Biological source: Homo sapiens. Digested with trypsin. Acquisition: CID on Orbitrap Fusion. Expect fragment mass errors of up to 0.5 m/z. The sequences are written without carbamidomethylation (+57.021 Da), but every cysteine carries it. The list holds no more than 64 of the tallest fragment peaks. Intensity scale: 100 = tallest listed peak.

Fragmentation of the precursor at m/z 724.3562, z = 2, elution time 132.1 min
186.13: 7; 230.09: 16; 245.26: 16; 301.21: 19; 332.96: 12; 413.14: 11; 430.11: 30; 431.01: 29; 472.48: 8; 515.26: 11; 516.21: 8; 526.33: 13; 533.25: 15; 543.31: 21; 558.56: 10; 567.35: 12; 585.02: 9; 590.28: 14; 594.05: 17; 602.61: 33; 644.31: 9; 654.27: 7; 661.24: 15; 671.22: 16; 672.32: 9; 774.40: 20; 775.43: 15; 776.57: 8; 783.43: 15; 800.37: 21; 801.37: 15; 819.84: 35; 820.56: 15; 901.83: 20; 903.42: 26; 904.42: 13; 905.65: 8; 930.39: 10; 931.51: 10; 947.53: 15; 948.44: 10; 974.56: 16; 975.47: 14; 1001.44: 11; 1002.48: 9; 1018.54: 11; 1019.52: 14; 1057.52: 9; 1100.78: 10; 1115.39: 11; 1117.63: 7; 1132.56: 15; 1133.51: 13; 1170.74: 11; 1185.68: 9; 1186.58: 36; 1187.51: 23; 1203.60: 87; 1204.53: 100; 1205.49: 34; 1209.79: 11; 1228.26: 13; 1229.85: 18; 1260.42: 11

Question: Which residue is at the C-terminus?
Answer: Leucine or isoleucine, i.e. L/I.

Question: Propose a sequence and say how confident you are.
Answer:
1. DNAELQEFANAIL: near certain, 99%

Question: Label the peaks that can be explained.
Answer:
  1203.60 b11
  1186.58 b11-NH3
  430.11 b4
  1187.51 b11-NH3 13C
  543.31 b5
  800.37 b7
  301.21 b3
  230.09 b2
  671.22 b6
  245.26 y2
  783.43 b7-NH3
  947.53 b8
  1132.56 b10
  526.33 b5-NH3
  1133.51 b10 13C
  1001.44 b9-NH3
  515.26 a5
  1018.54 b9 or y9
  413.14 b4-NH3
  930.39 b8-NH3
  948.44 b8 13C
  672.32 b6 13C
  654.27 b6-NH3

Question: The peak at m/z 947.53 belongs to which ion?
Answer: The peak at m/z 947.53 comes from b8, that is, the first 8 residues (DNAELQEF), charge 1+.